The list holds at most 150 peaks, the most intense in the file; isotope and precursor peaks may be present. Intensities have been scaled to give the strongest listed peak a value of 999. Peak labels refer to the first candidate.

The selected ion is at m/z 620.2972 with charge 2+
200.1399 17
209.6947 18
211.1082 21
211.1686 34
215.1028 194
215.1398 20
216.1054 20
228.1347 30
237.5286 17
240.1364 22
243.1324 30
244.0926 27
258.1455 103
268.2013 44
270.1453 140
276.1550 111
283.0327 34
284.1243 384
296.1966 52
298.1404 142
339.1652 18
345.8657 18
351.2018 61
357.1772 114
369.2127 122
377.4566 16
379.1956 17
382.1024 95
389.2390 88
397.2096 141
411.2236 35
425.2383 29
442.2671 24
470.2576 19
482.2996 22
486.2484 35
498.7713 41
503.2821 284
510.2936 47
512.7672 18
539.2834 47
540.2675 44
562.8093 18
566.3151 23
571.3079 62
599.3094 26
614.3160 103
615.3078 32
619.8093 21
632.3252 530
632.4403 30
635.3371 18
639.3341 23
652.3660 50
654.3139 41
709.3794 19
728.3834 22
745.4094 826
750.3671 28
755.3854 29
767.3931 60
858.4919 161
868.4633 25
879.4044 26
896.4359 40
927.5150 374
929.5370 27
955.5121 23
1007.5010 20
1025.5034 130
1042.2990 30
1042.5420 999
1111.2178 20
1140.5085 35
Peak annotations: 276.1550 y2+ +EK, 389.2390 y3+ +L, 503.2821 y4+ +N, 632.3252 y5+ +E, 745.4094 y6+ +L, 858.4919 y7+ +L, 1140.5085 y9+ +DS[+79.9663], 215.1028 b2+ +VD, 382.1024 b3+ +S[+79.9663], 258.1455 y2-H2O+, 614.3160 y5-H2O+, 728.3834 y6-NH3+, 927.5150 y8-H3PO4+, 1042.5420 y9-H3PO4+, 284.1243 b3-H3PO4+, 397.2096 b4-H3PO4+, 510.2936 b5-H3PO4+, 639.3341 b6-H3PO4+, 571.3079 p-H3PO4++, 200.1399 int. NL-CO, 215.1398 int. LE-CO, 228.1347 int. NL, 243.1324 int. LE, 244.0926 int. EN, 283.0327 int. DS[+79.9663], 339.1652 int. LEN-H2O, 357.1772 int. LEN, 470.2576 int. LLEN, 216.1054 b2+ M+1
Match: VDS[+79.9663]LLENLEK
Confidence: secure
Also possible: none found
Formula: C50H87N12O22P
Precursor error: +0.2 ppm
Measured neutral mass: 1238.580 Da

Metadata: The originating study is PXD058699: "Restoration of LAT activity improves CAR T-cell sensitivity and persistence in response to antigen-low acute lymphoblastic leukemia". The material is from Homo sapiens. Cleaved with trypsin. The spectra were recorded on Q Exactive HF-X. Charge deconvolution was applied to those fragments whose charge was readable.